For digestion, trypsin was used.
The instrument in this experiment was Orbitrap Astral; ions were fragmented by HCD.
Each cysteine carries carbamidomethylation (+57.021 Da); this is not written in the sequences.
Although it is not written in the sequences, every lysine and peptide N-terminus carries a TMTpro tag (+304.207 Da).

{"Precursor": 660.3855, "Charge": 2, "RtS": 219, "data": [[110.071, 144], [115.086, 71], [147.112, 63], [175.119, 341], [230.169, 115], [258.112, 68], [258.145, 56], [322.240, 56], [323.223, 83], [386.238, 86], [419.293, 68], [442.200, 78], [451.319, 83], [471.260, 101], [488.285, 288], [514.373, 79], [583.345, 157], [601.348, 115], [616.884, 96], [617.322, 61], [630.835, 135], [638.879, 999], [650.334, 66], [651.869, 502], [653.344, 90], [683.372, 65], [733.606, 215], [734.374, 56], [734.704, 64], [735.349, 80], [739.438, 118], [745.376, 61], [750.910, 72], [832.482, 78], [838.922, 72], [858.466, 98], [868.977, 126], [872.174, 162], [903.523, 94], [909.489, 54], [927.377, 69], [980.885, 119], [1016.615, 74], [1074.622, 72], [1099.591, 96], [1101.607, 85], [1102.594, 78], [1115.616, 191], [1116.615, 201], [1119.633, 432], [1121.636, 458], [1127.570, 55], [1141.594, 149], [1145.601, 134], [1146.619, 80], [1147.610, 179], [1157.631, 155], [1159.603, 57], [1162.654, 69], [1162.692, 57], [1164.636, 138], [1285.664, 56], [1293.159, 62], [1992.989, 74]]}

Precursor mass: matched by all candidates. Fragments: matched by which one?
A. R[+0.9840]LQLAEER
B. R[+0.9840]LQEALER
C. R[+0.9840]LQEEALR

R[+0.9840]LQEALER, candidate B. Matched ions (b and y): 5 for A, 8 for B and 6 for C.

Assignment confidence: high, 90%
Ions assigned:
  175.119 y1
  488.285 y4
  617.322 y5
  745.376 y6
  858.466 y7
  832.482 b4
  903.523 b5
  1016.615 b6
  471.260 y4-NH3
  651.869 precursor-NH3²⁺